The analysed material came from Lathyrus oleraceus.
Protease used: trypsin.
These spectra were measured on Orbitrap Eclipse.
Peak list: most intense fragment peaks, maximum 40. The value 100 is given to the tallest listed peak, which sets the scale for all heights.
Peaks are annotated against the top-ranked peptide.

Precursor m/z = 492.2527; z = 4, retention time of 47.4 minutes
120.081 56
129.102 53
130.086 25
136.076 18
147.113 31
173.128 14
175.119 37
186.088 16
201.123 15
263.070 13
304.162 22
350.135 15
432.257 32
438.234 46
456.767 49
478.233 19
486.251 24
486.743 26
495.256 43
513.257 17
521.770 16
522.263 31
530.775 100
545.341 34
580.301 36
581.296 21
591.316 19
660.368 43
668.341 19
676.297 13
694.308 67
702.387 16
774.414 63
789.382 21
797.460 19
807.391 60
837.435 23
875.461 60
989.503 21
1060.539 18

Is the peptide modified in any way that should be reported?
No reportable modification.

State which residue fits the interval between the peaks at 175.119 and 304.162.
The gap is 129.043, which matches glutamate (E), residue mass 129.043.

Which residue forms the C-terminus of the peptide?
Arginine, R.

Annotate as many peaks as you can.
175.119,y1
304.162,y2
432.257,y3
545.341,y4
660.368,y5
774.414,y6
875.461,y7
438.234,y7++
989.503,y8
495.256,y8++
1060.539,y9
530.775,y9++
580.301,y10++
694.308,b6
807.391,b7
486.251,y8-H2O++
486.743,y8-NH3++
521.770,y9-H2O++
522.263,y9-NH3++
676.297,b6-H2O
789.382,b7-H2O
186.088,internal-AN
350.135,internal-SFD
478.233,internal-DKSF
120.081,immonium F

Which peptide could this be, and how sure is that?
TDKSFDLVANTNDIKER
Probability: 99%

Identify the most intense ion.
m/z 530.775: y9++, the last 9 residues (ANTNDIKER), charge 2+.